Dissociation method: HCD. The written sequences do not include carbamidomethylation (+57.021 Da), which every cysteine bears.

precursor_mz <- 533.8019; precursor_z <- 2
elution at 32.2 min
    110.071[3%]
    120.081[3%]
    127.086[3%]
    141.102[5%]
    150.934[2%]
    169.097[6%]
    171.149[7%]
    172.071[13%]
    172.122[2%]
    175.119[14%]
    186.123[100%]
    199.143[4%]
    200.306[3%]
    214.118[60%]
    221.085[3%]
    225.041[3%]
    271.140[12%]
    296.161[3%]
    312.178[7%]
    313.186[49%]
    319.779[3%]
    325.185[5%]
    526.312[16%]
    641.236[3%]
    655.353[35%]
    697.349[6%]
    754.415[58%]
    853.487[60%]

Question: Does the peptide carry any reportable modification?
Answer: The answer is no.

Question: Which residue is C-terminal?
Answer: Arginine (R).

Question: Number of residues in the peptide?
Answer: The peptide has 9 residues.

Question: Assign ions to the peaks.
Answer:
y1	175.119
y2	312.178
y4	526.312
y5	655.353
y6	754.415
y7	853.487
b2	214.118
b3	313.186
b3-NH3	296.161
a2	186.123
int VV-CO	171.149
int VV	199.143
immonium H	110.071

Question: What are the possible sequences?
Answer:
1. NVVVETLHR | 99%